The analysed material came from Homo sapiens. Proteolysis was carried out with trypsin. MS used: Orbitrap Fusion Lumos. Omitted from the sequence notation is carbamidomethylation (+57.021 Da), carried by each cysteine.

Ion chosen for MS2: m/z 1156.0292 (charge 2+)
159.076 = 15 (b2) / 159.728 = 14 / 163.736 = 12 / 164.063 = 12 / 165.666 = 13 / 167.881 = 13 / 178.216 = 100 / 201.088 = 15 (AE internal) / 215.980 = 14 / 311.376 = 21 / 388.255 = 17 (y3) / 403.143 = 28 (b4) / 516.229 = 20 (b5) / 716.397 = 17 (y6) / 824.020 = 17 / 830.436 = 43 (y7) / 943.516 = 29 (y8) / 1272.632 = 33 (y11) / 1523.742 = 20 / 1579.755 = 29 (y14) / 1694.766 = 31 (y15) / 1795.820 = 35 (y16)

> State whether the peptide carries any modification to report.
No, none.

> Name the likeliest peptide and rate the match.
#1 SAEDLTDGSYDDVLNAEQLQK	99%

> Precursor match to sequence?
That is an error of -2.6 ppm, since the calculated m/z is 1156.0322.

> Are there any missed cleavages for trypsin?
No, none.

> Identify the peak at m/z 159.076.
The peak at m/z 159.076 is b2: the first 2 residues (SA), charge 1+.

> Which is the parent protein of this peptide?
Isoform 2 of Armadillo repeat-containing protein 10 (ARMC10, Q8N2F6-2), residues 45 to 65 (other genes whose proteins hold it: 1).